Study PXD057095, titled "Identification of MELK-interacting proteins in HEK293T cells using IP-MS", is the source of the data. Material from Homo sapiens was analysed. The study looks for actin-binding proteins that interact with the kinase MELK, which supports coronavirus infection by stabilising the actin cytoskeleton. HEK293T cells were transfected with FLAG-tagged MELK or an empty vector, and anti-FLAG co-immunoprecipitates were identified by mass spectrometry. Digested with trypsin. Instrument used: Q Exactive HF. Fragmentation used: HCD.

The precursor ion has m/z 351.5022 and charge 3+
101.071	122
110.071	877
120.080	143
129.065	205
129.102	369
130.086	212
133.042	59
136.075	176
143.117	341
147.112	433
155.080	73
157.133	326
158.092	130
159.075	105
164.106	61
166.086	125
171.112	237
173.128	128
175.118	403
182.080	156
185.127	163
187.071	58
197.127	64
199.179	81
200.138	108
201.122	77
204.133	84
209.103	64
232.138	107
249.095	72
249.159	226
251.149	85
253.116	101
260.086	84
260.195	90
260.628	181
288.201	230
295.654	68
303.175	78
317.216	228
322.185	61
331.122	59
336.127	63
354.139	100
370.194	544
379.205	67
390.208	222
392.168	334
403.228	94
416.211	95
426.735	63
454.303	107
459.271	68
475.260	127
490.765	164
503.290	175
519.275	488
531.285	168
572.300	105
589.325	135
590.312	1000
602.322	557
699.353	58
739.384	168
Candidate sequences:
1. SEHPPLC[Carbamidomethyl]GR | 95%
Formula: C43H69N15O14S
Calculated mass: 1051.4869 Da
Mass error: -2.0 ppm
Explained intensity: 18%
Bond coverage: 4 of 8
Protein match: Splicing factor 3B subunit 3 (SF3B3, Q15393)
Protein positions: 1150-1158
Organism: Homo sapiens
Ions assigned:
* 110.071 = imm. H
* 175.118 = y1
* 392.168 = y3
* 158.092 = y1-NH3
* 232.138 = y2
* 354.139 = b3
* 336.127 = b3-H2O
* 133.042 = imm. C(cam)
* 699.353 = y6